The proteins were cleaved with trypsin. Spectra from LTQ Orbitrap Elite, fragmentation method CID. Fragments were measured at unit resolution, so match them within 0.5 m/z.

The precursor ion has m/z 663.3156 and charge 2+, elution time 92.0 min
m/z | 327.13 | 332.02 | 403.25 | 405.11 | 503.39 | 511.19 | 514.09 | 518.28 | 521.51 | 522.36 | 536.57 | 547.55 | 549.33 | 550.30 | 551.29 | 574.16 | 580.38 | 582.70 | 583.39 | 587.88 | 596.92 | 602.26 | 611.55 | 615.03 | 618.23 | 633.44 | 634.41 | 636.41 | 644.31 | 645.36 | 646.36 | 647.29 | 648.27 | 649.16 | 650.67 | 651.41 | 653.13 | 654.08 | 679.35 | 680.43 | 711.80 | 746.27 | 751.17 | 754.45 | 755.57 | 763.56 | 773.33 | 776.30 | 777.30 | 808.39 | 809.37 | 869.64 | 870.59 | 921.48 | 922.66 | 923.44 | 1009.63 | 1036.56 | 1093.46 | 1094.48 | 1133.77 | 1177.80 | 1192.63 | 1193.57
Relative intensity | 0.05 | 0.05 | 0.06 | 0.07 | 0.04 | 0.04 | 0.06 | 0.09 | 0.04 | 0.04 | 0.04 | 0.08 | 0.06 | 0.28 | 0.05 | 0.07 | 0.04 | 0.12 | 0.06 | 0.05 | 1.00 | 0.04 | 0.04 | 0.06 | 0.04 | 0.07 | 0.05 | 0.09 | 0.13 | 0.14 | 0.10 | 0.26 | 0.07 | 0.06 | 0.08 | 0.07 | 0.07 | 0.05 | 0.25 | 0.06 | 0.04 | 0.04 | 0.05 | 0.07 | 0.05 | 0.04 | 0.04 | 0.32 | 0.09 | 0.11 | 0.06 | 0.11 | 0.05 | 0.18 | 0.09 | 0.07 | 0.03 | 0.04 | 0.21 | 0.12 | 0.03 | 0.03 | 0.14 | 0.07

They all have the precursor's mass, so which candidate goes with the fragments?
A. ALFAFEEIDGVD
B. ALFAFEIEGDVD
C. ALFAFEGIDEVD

A, namely ALFAFEEIDGVD.

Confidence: confident, 99%
Fragment ions:
405.11  y4
518.28  y5
647.29  y6
776.30  y7
403.25  b4
550.30  b5
679.35  b6
808.39  b7
921.48  b8
1036.56  b9
1093.46  b10
1192.63  b11
522.36  a5
551.29  b5 isotope
648.27  y6 isotope
680.43  b6 isotope
777.30  y7 isotope
809.37  b7 isotope
922.66  b8 isotope
1094.48  b10 isotope
1193.57  b11 isotope